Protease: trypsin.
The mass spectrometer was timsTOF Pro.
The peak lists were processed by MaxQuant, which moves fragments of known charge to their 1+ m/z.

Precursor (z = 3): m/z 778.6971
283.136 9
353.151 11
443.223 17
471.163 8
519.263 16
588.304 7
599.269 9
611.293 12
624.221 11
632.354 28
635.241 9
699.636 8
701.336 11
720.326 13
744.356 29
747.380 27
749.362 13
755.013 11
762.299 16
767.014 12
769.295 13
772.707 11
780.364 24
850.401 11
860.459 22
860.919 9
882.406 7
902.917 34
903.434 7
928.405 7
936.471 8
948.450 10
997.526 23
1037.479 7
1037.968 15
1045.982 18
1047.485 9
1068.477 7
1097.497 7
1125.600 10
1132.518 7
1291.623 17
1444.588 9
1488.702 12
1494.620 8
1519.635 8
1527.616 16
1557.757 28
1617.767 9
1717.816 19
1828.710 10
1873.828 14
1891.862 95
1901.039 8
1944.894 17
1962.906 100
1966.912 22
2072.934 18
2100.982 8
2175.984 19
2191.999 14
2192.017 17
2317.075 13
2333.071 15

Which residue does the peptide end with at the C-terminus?
It is arginine (R).

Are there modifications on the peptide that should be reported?
Yes, specifically carbamidomethylation on C11 and carbamidomethylation on C20.

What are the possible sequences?
AATQASSTESC[Carbamidomethyl]DKHLDLALC[Carbamidomethyl]R (prob. 0.99)

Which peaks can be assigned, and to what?
443.223 = b5; 519.263 = y4; 599.269 = b7-H2O; 632.354 = y5; 744.356 = y12 2+; 747.380 = y6; 755.013 = y20 3+; 850.401 = y14-H2O 2+; 860.459 = y7; 902.917 = y15 2+; 997.526 = y8; 1037.479 = y18-NH3 2+; 1045.982 = y18 2+; 1873.828 = y16-H2O; 1891.862 = y16; 1944.894 = y17-H2O; 1962.906 = y17; 2072.934 = y18-H2O; 2191.999 = y19